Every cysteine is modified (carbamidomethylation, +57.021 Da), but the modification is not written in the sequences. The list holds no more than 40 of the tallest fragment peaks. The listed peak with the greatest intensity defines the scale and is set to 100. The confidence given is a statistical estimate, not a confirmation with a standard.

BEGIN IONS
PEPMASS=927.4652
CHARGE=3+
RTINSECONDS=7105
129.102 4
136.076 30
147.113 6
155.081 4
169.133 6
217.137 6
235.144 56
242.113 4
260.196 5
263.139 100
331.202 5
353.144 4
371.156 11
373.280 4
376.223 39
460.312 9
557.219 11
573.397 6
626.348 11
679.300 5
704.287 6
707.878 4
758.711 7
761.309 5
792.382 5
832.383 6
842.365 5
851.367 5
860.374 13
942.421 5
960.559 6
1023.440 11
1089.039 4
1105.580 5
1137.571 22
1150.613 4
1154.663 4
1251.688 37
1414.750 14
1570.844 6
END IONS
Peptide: YVIMPGSEGEFGVYPGHCNILSLLK [confident]
Formula: C127H194N30O36S2
Theoretical neutral mass: 2779.3713 Da
Mass error: +0.9 ppm
Backbone bonds with an ion: 13 of 24
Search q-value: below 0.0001
Species: Helicobacter cinaedi
Stretches of unproven order: Y1-V2, G6-F11, G12-V13, P15-H17, C18-I20
Fragment matches:
y1-H2O: 129.10
immonium Y: 136.08
y1: 147.11
internal PG: 155.08
a2: 235.14
internal PGS: 242.11
y2: 260.20
b2: 263.14
internal PGSE: 371.16
y3: 373.28
b3: 376.22
y4: 460.31
internal PGSEGE: 557.22
y5: 573.40
y11++: 626.35
internal PGHCNI: 679.30
y12++: 707.88
y8: 960.56
y20++: 1089.04
y21++: 1137.57
y11: 1251.69
y12: 1414.75
y14: 1570.84

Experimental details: Sample source (organism): Helicobacter cinaedi CCUG 18818 = ATCC BAA-847. Digestion protease: trypsin. Recorded on Q Exactive HF.